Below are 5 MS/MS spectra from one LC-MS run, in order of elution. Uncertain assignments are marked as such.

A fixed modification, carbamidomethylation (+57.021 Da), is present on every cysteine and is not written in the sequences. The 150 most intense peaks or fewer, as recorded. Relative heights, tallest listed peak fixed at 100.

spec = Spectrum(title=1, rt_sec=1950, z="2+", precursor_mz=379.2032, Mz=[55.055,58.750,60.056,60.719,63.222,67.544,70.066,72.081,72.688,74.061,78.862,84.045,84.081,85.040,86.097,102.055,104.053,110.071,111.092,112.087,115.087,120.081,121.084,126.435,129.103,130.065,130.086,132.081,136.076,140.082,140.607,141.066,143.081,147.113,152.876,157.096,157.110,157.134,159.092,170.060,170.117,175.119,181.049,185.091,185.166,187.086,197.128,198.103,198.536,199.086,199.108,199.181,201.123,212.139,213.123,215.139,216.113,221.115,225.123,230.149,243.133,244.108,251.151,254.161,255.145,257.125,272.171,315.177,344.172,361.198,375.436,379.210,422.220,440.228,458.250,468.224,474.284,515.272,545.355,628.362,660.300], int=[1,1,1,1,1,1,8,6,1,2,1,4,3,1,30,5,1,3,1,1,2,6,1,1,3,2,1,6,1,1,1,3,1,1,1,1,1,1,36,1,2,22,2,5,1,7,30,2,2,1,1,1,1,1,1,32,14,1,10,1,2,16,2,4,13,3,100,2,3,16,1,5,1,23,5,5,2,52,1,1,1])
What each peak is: none
Possible sequences: no peptide assigned

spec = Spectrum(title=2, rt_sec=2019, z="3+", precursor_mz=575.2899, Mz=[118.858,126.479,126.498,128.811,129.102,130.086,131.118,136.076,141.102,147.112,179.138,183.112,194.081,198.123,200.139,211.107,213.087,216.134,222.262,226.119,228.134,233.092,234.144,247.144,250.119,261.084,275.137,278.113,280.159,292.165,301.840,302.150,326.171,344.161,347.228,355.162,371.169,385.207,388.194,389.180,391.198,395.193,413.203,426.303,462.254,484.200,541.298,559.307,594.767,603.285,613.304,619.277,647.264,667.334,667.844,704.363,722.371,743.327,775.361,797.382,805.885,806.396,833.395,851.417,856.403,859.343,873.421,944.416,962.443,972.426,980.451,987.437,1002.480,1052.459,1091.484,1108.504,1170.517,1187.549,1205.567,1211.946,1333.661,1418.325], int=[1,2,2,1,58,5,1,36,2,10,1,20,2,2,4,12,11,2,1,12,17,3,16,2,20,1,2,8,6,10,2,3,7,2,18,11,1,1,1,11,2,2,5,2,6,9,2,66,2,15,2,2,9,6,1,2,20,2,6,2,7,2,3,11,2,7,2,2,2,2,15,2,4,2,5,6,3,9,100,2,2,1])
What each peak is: none
Possible sequences: none found

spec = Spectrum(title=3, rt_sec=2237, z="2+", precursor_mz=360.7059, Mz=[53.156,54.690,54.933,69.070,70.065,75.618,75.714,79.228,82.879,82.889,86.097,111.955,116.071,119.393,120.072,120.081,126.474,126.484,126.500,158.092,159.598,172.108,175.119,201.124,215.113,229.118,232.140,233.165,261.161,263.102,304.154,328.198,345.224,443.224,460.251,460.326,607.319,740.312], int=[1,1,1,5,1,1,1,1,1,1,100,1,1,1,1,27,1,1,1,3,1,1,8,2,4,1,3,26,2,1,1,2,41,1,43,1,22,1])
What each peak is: none
Possible sequences: no peptide assigned

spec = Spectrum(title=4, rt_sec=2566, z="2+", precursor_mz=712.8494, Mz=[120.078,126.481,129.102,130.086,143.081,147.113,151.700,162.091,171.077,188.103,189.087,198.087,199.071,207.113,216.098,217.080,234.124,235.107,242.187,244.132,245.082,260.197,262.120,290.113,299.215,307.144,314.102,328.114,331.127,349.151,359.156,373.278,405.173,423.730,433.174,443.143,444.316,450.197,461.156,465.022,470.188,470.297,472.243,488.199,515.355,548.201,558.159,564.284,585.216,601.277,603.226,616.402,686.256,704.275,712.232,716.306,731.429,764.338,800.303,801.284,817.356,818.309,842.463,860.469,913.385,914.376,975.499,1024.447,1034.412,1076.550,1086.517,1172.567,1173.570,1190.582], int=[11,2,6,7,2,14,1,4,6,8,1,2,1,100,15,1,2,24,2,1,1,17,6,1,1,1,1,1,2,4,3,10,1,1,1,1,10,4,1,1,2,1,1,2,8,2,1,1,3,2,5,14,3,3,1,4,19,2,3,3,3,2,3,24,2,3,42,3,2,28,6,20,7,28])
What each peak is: none
Possible sequences: no peptide assigned

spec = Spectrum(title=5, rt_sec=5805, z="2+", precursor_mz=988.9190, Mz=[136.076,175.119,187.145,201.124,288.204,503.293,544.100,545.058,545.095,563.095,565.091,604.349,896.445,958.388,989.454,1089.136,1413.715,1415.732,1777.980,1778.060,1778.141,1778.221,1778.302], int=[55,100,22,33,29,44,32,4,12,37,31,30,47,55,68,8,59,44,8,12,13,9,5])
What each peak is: none
Possible sequences: unknown

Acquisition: Biological source: Sordaria macrospora. Experimental condition: strain: R19027 (wild type); genotype: wild type; genome: PRJNA391581; material: mycelium; time: 7 days; medium: BMM liquid medium; method: trypsin digestion, pH 8. Digestion protease: trypsin.